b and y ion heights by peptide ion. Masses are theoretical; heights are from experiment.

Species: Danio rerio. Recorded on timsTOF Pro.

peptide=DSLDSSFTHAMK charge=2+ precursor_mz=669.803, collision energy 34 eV
mz 908.429 abund 100 <y8>
mz 349.190 abund 94 <y3>
mz 278.153 abund 58 <y2>
mz 431.177 abund 57 <b4>
mz 587.297 abund 53 <y5>
mz 316.150 abund 51 <b3>
mz 486.249 abund 41 <y4>
mz 1061.453 abund 40 <b10>
mz 821.397 abund 35 <y7>
mz 734.365 abund 33 <y6>
mz 518.209 abund 23 <b5>
mz 752.310 abund 12 <b7>
mz 853.357 abund 12 <b8>
mz 1023.456 abund 10 <y9>

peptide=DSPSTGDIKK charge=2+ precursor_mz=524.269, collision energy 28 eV
mz 748.420 abund 100 <y7>
mz 845.473 abund 94 <y8>
mz 275.208 abund 66 <y2>
mz 388.292 abund 63 <y3>
mz 661.388 abund 40 <y6>
mz 300.119 abund 30 <b3>
mz 545.220 abund 27 <b6>
mz 560.340 abund 25 <y5>
mz 203.066 abund 19 <b2>
mz 503.319 abund 15 <y4>
mz 773.331 abund 14 <b8>
mz 932.505 abund 14 <y9>
mz 387.151 abund 11 <b4>
mz 660.247 abund 10 <b7>

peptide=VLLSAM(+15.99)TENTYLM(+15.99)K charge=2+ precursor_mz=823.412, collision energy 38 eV
mz 213.160 abund 100 <b2>
mz 407.232 abund 88 <y3>
mz 785.386 abund 88 <y6>
mz 732.396 abund 86 <b7>
mz 671.343 abund 62 <y5>
mz 413.276 abund 52 <b4>
mz 1015.477 abund 52 <y8>
mz 631.348 abund 45 <b6>
mz 484.313 abund 44 <b5>
mz 914.429 abund 39 <y7>
mz 294.148 abund 36 <y2>
mz 1076.529 abund 36 <b10>
mz 1239.593 abund 36 <b11>
mz 1162.512 abund 35 <y9>
mz 1233.549 abund 35 <y10>
mz 570.296 abund 33 <y4>
mz 975.482 abund 33 <b9>
mz 326.244 abund 32 <b3>
mz 861.439 abund 21 <b8>
mz 1320.581 abund 17 <y11>
mz 1352.677 abund 15 <b12>
mz 1433.665 abund 14 <y12>

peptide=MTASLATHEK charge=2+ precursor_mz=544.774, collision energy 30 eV
mz 413.214 abund 100 <y3>
mz 514.262 abund 56 <y4>
mz 585.299 abund 54 <y5>
mz 276.155 abund 37 <y2>
mz 698.383 abund 26 <y6>
mz 856.452 abund 25 <y8>
mz 504.249 abund 23 <b5>
mz 233.095 abund 19 <b2>
mz 391.165 abund 9 <b4>
mz 785.415 abund 8 <y7>
mz 813.392 abund 5 <b8>

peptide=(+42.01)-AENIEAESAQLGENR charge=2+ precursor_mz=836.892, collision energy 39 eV
mz 470.225 abund 100 <b4>
mz 357.140 abund 65 <b3>
mz 670.304 abund 51 <b6>
mz 1198.559 abund 39 <b11>
mz 418.204 abund 38 <y3>
mz 716.369 abund 38 <y6>
mz 475.226 abund 37 <y4>
mz 1003.480 abund 36 <y9>
mz 588.310 abund 36 <y5>
mz 289.162 abund 28 <y2>
mz 787.406 abund 27 <y7>
mz 874.438 abund 21 <y8>
mz 599.267 abund 19 <b5>
mz 799.347 abund 14 <b7>
mz 1074.517 abund 14 <y10>
mz 1203.560 abund 13 <y11>
mz 886.379 abund 11 <b8>
mz 243.098 abund 6 <b2>